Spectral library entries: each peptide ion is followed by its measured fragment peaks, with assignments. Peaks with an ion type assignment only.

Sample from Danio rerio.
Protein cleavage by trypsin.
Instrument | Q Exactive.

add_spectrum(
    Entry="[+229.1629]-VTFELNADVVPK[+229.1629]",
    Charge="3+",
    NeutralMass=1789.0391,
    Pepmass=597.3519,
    ms2=[(120.0812, 23, "F immonium"), (186.0878, 7, "int NA"), (230.1703, 53, "cleaved tag"), (237.1688, 5, "y2++"), (301.2430, 6, "a1"), (329.2390, 19, "b1"), (376.2765, 41, "y1"), (430.2867, 16, "b2"), (473.3294, 100, "y2"), (572.3990, 14, "y3"), (577.3550, 23, "b3"), (678.4024, 6, "a4"), (706.3990, 78, "b4"), (819.4819, 25, "b5"), (1119.5890, 21, "b8")]
)
Estimated confidence: 0.99

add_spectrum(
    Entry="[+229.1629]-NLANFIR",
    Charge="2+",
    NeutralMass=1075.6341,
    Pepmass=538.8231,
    ms2=[(120.0813, 100, "F immonium"), (175.1194, 35, "y1"), (230.1706, 95, "cleaved tag"), (344.2136, 32, "b1"), (457.2981, 22, "b2"), (528.3346, 25, "b3"), (642.3815, 69, "b4")]
)
Estimated confidence: 0.98

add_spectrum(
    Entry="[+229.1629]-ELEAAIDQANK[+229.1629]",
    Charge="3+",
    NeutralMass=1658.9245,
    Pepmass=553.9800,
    ms2=[(230.1701, 100, "cleaved tag"), (359.2123, 21, "b1"), (376.2759, 74, "y1"), (490.3207, 17, "y2"), (561.3566, 18, "y3"), (601.3403, 64, "b3"), (672.3798, 64, "b4"), (743.4130, 51, "b5")]
)
Estimated confidence: 0.99